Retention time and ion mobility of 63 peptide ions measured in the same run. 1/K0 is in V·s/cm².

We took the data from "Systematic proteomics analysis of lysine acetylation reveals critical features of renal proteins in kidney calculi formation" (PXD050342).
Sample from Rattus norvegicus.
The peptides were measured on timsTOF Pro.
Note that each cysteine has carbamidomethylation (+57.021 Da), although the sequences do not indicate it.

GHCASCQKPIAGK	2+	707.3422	6.3	1.009
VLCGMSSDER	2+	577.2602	14.8	0.920
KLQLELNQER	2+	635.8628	26.9	0.958
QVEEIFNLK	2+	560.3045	64.8	0.892
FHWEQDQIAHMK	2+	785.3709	33.4	1.099
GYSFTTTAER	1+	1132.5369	24.0	1.348
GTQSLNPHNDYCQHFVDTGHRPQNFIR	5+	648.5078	33.5	0.938
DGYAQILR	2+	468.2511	36.3	0.844
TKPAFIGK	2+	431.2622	12.2	0.829
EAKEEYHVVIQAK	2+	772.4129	17.2	1.107
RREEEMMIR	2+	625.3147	10.8	0.954
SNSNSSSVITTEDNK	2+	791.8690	11.3	1.043
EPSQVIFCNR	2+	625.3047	31.7	0.934
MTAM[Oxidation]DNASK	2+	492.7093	7.3	0.819
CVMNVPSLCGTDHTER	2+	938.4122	37.8	1.133
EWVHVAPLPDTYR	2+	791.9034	52.7	1.071
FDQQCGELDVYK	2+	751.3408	35.0	1.024
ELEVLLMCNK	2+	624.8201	59.6	0.951
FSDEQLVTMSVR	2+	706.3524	53.6	1.001
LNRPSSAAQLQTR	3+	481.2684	12.2	0.778
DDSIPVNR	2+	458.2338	15.5	0.806
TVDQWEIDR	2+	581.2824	33.6	0.900
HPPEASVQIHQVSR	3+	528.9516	13.5	0.854
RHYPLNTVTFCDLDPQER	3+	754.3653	47.0	0.918
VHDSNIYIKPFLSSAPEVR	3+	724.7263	54.6	0.988
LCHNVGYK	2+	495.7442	8.0	0.863
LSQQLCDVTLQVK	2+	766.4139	48.4	1.046
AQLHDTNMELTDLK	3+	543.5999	35.9	0.821
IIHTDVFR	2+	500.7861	25.9	0.877
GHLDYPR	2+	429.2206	10.6	0.840
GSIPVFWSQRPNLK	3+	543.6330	57.1	0.873
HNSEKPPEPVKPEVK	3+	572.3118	8.5	0.901
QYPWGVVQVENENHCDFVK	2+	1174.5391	58.3	1.263
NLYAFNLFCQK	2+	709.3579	75.2	1.021
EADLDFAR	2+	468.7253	30.5	0.850
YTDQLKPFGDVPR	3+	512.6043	40.3	0.832
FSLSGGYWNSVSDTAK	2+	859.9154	60.5	1.123
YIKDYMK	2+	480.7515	14.1	0.881
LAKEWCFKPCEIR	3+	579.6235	38.4	0.892
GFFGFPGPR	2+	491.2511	65.7	0.836
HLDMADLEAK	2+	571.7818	30.0	0.950
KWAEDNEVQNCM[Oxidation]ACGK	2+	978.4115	20.5	1.135
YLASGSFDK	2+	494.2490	21.5	0.851
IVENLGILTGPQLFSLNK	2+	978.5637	80.3	1.206
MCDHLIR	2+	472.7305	13.8	0.870
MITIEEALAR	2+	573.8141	60.5	0.898
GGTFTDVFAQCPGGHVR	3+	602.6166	45.3	0.831
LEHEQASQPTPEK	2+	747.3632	7.7	1.033
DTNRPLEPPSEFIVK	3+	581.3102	52.6	0.811
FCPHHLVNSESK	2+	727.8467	9.7	1.020
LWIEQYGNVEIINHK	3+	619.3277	62.5	0.918
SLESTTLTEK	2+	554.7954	19.6	0.897
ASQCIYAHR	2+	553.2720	8.4	0.900
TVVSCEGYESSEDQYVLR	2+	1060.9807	48.0	1.200
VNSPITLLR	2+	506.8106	53.3	0.876
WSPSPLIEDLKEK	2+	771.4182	57.3	1.074
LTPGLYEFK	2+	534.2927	49.3	0.879
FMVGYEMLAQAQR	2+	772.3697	66.4	1.057
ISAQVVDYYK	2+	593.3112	36.9	0.925
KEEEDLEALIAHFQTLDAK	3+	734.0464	78.3	1.027
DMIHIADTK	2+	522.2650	26.8	0.880
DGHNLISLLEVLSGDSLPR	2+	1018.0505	84.9	1.207
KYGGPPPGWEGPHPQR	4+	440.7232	19.7	0.787